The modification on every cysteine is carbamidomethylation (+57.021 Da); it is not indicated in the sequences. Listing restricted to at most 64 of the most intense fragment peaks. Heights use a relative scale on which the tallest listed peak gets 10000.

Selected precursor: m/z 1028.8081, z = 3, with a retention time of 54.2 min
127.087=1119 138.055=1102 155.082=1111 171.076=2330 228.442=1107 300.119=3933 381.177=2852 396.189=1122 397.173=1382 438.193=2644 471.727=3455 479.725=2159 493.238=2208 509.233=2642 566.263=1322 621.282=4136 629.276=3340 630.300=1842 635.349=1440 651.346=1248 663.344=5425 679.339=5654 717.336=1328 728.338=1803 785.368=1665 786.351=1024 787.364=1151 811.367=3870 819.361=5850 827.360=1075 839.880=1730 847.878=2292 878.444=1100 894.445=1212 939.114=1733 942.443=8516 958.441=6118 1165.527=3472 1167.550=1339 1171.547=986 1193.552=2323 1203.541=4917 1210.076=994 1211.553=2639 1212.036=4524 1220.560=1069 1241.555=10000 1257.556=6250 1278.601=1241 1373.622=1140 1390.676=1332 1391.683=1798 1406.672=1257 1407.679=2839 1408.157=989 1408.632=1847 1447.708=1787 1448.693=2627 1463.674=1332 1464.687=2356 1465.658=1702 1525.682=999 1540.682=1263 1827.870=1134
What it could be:
  GLP[Oxidation]GPP[Oxidation]GAPGPQGFQGPP[Oxidation]GEP[Oxidation]GEPGASGPM[Oxidation]GPR [25%]
Observed mass: 3083.402 Da
Assigned peaks: int. P[Oxidation]GE at 300.119 | int. P[Oxidation]GPP[Oxidation] at 381.177 | int. QGPP[Oxidation] at 396.189 | int. PP[Oxidation]GE at 397.173 | y10(2+) at 471.727 | int. PP[Oxidation]GAPG at 493.238 | int. P[Oxidation]GPP[Oxidation]GA at 509.233 | y13(2+) at 621.282 | y6 at 630.300 | a8 at 651.346 | b8 at 679.339 | y7 at 717.336 | y17-CH4SO(2+) at 787.364 | y17(2+) at 819.361 | y18(2+) at 847.878 | y10-CH4SO at 878.444 | y10 at 942.443 | y25-CH4SO(2+) at 1171.547 | y25(2+) at 1203.541 | y13 at 1241.555 | b15 at 1390.676 | b15 13C at 1391.683 | b16 at 1447.708 | y16 at 1540.682

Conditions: The sample originates from Rattus norvegicus. The sample: material: decellularized polycaprolactone fiber reinforced biotube. The proteins had been digested by trypsin. The spectra come from Orbitrap Fusion, and fragmentation was by HCD.